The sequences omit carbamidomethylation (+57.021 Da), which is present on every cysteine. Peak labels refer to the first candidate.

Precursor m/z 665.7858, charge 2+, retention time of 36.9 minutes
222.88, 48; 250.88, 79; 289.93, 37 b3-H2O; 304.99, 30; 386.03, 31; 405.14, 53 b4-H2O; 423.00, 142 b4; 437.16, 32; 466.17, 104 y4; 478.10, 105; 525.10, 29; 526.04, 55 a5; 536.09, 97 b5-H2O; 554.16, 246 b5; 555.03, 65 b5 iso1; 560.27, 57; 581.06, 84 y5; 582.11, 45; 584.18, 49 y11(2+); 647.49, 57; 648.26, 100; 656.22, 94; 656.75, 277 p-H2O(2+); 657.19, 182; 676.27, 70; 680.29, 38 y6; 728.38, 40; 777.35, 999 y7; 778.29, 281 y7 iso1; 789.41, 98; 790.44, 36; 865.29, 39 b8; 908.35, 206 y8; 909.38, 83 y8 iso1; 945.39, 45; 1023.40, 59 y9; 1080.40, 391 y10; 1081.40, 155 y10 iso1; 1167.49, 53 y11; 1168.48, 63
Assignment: YSGDMPVDTMSK
Probability correct: 0.99
Modified residues: none
Elemental formula: C55H87N13O21S2
Share of listed intensity explained: 74%
Backbone bonds with an ion: 8 of 11
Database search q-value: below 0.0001
Precursor neutral mass: 1329.557 Da

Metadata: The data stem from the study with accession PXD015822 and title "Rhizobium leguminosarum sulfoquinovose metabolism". Species of origin: Rhizobium cf. leguminosarum. Sample conditions: material: whole cell lysate; treatment: sulfoquinovose. The sample was digested using trypsin. Instrument: LTQ Orbitrap Elite; fragmentation: CID. The fragment scans are low resolution (about ±0.5 m/z).